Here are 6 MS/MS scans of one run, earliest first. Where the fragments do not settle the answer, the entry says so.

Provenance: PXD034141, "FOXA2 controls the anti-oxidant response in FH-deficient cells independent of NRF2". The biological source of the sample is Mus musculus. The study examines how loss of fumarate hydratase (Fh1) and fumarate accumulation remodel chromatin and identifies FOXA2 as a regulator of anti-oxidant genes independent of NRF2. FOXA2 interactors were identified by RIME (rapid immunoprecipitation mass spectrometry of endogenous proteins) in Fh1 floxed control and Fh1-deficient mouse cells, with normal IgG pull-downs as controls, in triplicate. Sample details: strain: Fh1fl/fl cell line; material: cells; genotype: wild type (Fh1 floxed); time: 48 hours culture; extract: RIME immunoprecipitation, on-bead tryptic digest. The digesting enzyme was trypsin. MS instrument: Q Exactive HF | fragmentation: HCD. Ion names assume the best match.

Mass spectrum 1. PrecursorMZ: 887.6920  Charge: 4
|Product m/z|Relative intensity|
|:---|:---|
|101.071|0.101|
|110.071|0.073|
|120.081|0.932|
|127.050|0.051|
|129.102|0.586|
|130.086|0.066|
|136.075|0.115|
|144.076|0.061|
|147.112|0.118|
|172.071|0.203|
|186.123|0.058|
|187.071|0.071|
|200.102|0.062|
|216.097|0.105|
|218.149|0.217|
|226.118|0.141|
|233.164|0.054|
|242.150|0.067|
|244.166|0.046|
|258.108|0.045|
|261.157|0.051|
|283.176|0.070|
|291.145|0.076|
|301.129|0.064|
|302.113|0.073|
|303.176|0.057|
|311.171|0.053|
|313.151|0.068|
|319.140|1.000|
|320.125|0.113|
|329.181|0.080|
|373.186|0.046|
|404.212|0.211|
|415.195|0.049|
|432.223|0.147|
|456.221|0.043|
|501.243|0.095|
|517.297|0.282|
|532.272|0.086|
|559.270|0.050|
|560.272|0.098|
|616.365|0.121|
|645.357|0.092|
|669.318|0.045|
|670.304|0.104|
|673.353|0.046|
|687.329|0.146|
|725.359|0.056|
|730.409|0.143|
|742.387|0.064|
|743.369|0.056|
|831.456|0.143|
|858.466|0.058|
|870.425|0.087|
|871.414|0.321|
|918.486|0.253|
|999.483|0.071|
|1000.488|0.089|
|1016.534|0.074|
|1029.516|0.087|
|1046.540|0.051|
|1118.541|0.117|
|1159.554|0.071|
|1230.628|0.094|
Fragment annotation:
Imm-F: 120.081
y1-H2O: 129.102
y4: 517.297
y3: 404.212
y1: 147.112
b20 2+: 1118.541
internal-STM: 320.125
Imm-Q: 101.071
b11: 1230.628
b3: 329.181
y1-NH3: 130.086
y6-NH3: 742.387
b3-H2O: 311.171
First choice: KAEKD(me)ELVGVM(ox)IFSTMEPEAPDLDLIEIEQK (confidence 15%) or KAEK(me)DELVGVM(ox)IFSTMEPEAPDLDLIEIEQK (confidence 10%) or KAEKDE(me)LVGVM(ox)IFSTMEPEAPDLDLIEIEQK (confidence 5%)
Observed mass: 3546.739 Da

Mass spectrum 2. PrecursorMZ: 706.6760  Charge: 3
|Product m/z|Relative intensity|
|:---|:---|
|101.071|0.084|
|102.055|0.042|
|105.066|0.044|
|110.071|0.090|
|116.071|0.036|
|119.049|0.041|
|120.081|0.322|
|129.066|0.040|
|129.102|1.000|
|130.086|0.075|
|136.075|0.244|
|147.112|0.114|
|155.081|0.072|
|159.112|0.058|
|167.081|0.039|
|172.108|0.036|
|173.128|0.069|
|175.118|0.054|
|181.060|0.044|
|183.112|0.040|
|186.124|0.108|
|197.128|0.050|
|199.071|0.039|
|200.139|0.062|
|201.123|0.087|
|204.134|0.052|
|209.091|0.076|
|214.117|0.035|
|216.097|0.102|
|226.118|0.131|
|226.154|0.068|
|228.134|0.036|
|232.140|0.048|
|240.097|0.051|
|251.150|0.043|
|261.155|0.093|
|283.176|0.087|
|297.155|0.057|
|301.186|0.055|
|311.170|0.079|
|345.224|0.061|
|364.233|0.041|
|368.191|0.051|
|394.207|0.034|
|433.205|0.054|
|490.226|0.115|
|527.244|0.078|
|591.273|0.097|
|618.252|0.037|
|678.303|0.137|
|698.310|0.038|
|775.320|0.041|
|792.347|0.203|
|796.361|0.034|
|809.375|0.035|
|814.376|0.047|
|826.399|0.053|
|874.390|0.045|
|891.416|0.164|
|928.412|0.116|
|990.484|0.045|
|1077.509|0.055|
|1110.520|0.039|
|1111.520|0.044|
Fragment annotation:
y1-H2O: 129.102
y9: 792.347
y10: 891.416
y8: 678.303
b10: 928.412
y6: 490.226
y1: 147.112
y2-H2O: 186.124
internal-TGG: 216.097
y7: 591.273
y3: 261.155
b2: 201.123
internal-PVN: 311.170
y1-NH3: 130.086
a2: 173.128
y12: 1077.509
y5: 433.205
y2: 204.134
internal-GPVN: 368.191
b9: 814.376
y10-NH3: 874.390
y11: 990.484
b12-H2O 13C: 1111.520
y9-NH3: 775.320
b2-H2O: 183.112
b12-H2O: 1110.520
b7: 618.252
b9-H2O: 796.361
First choice: LSGDGMGPVNISVVNSTGGN(deam)GGK (confidence 95%)
Modifications: deamidation on N20
Formula: C86H144N26O34S
Theoretical neutral mass: 2117.0059 Da
Cleavages seen: 15 of 22
Observed mass: 2117.006 Da

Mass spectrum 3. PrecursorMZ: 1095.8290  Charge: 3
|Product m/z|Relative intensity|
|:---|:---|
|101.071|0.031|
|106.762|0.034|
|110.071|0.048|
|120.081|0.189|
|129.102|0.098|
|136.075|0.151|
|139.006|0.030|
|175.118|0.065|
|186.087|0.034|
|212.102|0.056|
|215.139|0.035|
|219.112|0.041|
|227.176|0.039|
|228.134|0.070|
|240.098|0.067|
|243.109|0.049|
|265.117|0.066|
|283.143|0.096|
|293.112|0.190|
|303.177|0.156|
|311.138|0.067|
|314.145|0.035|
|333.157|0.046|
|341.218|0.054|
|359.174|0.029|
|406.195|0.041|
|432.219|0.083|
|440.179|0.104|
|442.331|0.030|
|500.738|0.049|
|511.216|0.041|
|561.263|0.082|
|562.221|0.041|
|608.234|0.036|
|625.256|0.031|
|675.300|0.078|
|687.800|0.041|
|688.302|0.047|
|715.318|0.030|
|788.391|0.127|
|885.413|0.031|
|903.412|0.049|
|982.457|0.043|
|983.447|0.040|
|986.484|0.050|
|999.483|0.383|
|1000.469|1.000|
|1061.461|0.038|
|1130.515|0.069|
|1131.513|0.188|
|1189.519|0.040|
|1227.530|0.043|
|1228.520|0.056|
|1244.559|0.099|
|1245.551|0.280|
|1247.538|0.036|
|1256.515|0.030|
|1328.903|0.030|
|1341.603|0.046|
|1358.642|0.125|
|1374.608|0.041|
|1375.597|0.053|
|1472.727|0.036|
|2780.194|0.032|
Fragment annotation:
y8: 1000.469
y10: 1245.551
internal-YE: 293.112
Imm-F: 120.081
y9: 1131.513
y2: 303.177
Imm-Y: 136.075
y6: 788.391
y11: 1358.642
internal-FYE: 440.179
internal-FY-CO: 283.143
y3: 432.219
y4: 561.263
y5: 675.300
internal-LN: 228.134
internal-FY: 311.138
internal-YE-CO: 265.117
y1: 175.118
y10-NH3: 1228.520
internal-ILN: 341.218
y8 2+: 500.738
y7: 903.412
internal-QN: 243.109
b12 2+ 13C: 688.302
y11-NH3: 1341.603
internal-NAF: 333.157
y10-H2O: 1227.530
y8-H2O: 982.457
b5: 562.221
internal-AF: 219.112
internal-AFYE: 511.216
b12 2+: 687.800
internal-YEI: 406.195
b12: 1374.608
b10: 1189.519
y8-NH3: 983.447
internal-IL: 227.176
b9: 1061.461
internal-QNA: 314.145
internal-NA: 186.087
Imm-Q: 101.071
y7-H2O: 885.413
internal-LNM: 359.174
First choice: ADNNFNKEQQNAFYEILNMPN(deam)LNEEQR isolated at M+1 (confidence 60%) or ADNNFNKEQQN(deam)AFYEILNMPN(deam)LNEEQR (confidence 20%)
Observed mass: 3284.465 Da (M+1 peak)

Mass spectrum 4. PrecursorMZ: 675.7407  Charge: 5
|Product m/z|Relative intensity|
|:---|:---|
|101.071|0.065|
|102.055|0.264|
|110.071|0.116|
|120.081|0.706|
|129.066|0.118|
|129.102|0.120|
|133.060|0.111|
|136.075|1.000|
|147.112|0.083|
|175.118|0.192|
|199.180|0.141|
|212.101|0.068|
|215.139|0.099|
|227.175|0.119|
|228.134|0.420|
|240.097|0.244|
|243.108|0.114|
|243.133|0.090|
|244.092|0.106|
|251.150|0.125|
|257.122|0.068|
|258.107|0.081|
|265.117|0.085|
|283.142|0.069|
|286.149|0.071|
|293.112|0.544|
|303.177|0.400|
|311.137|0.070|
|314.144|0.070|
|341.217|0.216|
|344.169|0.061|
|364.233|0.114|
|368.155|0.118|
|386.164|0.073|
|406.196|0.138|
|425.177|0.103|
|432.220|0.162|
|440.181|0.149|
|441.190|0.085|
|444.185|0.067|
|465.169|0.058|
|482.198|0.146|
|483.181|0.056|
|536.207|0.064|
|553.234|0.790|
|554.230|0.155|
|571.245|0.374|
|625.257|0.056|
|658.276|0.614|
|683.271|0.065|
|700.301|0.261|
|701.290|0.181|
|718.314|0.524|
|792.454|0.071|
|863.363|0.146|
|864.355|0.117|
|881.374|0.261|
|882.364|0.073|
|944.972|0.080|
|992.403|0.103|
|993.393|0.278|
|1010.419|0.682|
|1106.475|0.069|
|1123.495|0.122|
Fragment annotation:
Imm-Y: 136.075
b5-H2O: 553.234
Imm-F: 120.081
b8: 1010.419
internal-YE: 293.112
b6: 718.314
internal-NL: 228.134
b5: 571.245
b8-NH3: 993.393
a1: 102.055
b6-H2O: 700.301
b7: 881.374
b2-H2O: 240.097
b6-NH3: 701.290
internal-FYE: 440.181
b7-H2O: 863.363
b4-H2O: 482.198
internal-IL-CO: 199.180
internal-YEI: 406.196
internal-LH: 251.150
b9: 1123.495
y1-H2O: 129.102
internal-IL: 227.175
b3-H2O: 368.155
b7-NH3: 864.355
Imm-H: 110.071
internal-QN: 243.108
internal-ILH: 364.233
b8-H2O: 992.403
internal-EI-CO: 215.139
internal-EI: 243.133
internal-YE-CO: 265.117
y1: 147.112
b2: 258.107
y16 2+: 944.972
b3: 386.164
y7: 792.454
internal-QNA: 314.144
internal-FY: 311.137
b9-NH3: 1106.475
internal-FY-CO: 283.142
internal-PN: 212.101
internal-QQ: 257.122
Imm-Q: 101.071
b4-NH3: 483.181
First choice: EQQNAFYEILHLPNLN(deam)EEQRN(deam)GFIQSLK (confidence 30%) or EQQNAFYEILHLPN(deam)LNEEQRN(deam)GFIQSLK (confidence 30%) or EQQNAFYEILHLPNLNEEQ(deam)RN(deam)GFIQSLK (confidence 10%)
Observed mass: 3373.667 Da

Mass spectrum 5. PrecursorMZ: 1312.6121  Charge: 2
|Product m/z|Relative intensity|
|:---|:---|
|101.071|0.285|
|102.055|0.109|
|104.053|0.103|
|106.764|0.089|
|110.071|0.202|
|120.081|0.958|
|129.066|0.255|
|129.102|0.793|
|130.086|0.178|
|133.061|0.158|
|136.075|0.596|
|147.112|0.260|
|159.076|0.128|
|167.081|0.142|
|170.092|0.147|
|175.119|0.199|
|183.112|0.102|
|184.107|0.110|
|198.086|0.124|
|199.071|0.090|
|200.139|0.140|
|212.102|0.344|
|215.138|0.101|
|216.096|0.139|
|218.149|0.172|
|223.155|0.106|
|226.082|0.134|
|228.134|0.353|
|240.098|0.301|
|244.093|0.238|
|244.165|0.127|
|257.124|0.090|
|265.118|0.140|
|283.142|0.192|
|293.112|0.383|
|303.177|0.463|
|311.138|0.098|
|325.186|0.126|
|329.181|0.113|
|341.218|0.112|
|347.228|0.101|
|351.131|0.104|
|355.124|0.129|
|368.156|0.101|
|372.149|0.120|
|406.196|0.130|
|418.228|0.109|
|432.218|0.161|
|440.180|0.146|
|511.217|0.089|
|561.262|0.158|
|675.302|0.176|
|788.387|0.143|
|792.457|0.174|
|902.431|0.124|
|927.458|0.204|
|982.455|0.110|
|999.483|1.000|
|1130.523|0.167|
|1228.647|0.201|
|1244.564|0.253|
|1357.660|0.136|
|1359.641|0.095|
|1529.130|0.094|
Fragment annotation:
y8: 999.483
Imm-F: 120.081
Imm-Y: 136.075
y2: 303.177
Imm-Q: 101.071
y1: 175.119
y5: 675.302
y3: 432.218
y4: 561.262
internal-FYE: 440.180
y6: 788.387
internal-YEI: 406.196
internal-PNL: 325.186
y7: 902.431
internal-ILN: 341.218
y8-NH3: 982.455
Imm-E: 102.055
Imm-M: 104.053
internal-AFYE: 511.217
First choice: KEQQNAFYEILNM(ox)PNLNEEQR (confidence 90%)
Modifications: oxidation on M13
Formula: C112H174N32O39S
Theoretical neutral mass: 2623.2337 Da
Cleavages seen: 8 of 20
Observed mass: 2623.210 Da

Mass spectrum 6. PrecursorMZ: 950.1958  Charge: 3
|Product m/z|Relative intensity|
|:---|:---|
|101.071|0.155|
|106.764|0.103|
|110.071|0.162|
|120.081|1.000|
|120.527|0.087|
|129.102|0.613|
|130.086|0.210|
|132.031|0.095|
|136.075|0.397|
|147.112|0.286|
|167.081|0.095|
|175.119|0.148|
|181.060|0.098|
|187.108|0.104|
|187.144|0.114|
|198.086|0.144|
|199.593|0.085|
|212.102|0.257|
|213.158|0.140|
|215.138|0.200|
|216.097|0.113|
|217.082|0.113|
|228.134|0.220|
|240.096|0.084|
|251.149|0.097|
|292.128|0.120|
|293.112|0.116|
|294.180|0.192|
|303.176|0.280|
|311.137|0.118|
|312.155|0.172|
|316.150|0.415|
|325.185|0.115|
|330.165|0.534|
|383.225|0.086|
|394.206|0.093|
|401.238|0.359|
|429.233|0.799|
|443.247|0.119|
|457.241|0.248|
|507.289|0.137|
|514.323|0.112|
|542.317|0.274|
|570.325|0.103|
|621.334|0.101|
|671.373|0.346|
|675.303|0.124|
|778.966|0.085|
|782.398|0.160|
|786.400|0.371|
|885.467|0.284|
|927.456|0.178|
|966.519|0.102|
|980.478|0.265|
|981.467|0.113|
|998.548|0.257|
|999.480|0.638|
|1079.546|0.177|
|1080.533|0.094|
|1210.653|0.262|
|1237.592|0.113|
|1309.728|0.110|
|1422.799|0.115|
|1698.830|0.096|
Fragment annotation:
Imm-F: 120.081
b4: 429.233
y1-H2O: 129.102
b3: 330.165
internal-TDV: 316.150
Imm-Y: 136.075
y6: 786.400
a4: 401.238
y5: 671.373
y1: 147.112
y7: 885.467
b5: 542.317
y8: 998.548
y3: 457.241
internal-IN: 228.134
y1-NH3: 130.086
b2: 215.138
y2: 294.180
b3-H2O: 312.155
Imm-Q: 101.071
internal-VI: 213.158
internal-PPQAI: 507.289
internal-YF: 311.137
a2: 187.144
internal-TD: 217.082
a5: 514.323
y4: 570.325
internal-PPQAIN: 621.334
internal-PPQA: 394.206
First choice: ITDVIPPQAINEFTVLVLVN(deam)TIYFK (confidence 99%)
Modifications: deamidation on N20
Formula: C136H214N28O38
Theoretical neutral mass: 2847.5674 Da
Cleavages seen: 12 of 24
Observed mass: 2847.566 Da